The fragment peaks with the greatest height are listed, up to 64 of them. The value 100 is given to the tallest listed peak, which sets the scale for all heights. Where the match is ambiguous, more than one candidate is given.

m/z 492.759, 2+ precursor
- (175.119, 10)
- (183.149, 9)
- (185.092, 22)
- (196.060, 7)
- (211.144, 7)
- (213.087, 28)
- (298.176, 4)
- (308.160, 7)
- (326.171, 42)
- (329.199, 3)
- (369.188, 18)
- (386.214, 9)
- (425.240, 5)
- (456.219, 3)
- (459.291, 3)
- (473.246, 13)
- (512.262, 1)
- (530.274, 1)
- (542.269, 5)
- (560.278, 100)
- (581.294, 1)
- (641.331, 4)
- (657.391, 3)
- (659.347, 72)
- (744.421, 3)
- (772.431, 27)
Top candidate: DPLVSSPNR (99%)
Modified residues: none
Molecular formula: C41H69N13O15
Theoretical neutral mass: 983.5036 Da
Share of listed intensity explained: 95%
Backbone bonds with an ion: 6 of 8
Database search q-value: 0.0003
Assignments: 175.119 -> y1; 183.149 -> int(PL-CO); 185.092 -> a2; 211.144 -> int(PL); 213.087 -> b2; 298.176 -> a3; 308.160 -> b3-H2O; 326.171 -> b3; 369.188 -> y3-NH3; 386.214 -> y3; 425.240 -> b4; 456.219 -> y4-NH3; 473.246 -> y4; 542.269 -> y5-H2O; 560.278 -> y5; 581.294 -> b6-H2O; 641.331 -> y6-H2O; 659.347 -> y6; 772.431 -> y7

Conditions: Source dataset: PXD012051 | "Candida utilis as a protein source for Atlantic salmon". Sampled organism(s): Salmo salar. Sample details: material: blood plasma. Cleavage enzyme: trypsin. Spectra from Q Exactive.